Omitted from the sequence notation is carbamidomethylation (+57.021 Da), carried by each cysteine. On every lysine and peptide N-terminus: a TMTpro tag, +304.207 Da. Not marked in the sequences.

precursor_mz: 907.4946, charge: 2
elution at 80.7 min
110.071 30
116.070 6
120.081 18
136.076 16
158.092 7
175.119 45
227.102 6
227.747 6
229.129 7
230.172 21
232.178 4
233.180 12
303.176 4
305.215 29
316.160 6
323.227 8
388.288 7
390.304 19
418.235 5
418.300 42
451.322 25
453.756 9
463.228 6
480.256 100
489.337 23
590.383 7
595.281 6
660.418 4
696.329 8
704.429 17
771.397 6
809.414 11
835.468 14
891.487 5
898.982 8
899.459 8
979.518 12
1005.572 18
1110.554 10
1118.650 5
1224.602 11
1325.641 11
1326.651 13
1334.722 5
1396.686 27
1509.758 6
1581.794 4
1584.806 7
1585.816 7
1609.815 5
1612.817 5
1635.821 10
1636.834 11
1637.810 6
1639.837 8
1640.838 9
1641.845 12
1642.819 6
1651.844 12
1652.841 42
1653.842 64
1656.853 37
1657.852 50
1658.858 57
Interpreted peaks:
* 175.12 = y1
* 480.26 = y4
* 595.28 = y5
* 696.33 = y6
* 809.41 = y7
* 979.52 = y9
* 1110.55 = y10
* 1224.60 = y11
* 1325.64 = y12
* 1396.69 = y13
* 418.30 = b1
* 489.34 = b2
* 590.38 = b3
* 704.43 = b4
* 835.47 = b5
* 1005.57 = b7
* 1118.65 = b8
* 1334.72 = b10
* 158.09 = y1-NH3
* 229.13 = y2-NH3
* 316.16 = y3-NH3
* 463.23 = y4-NH3
* 390.30 = a1
* 898.98 = prec-NH3++
* 120.08 = imm. F
* 305.22 = intact tag
* 1326.65 = y12 iso1
Match: LATNMAVITDFSAR
Confidence: almost certain
PTMs: only the fixed ones
Chemical formula: C73[13C]7H133N19[15N]2O24S
Calculated monoisotopic mass: 1812.9729 Da
Precursor mass error: +1.0 ppm
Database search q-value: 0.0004
From protein: Vacuolar protein sorting-associated protein 51 homolog (VPS51, Q9UID3)
Organism: Homo sapiens

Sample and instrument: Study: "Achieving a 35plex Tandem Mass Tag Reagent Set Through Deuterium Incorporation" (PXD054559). Sample origin: Homo sapiens. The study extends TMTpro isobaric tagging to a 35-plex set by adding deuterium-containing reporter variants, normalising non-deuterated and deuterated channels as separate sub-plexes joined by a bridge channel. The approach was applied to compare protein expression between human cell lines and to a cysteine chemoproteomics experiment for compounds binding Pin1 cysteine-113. Conditions of this sample: material: cells. For digestion, trypsin was used. The technique used to fragment the peptides was HCD.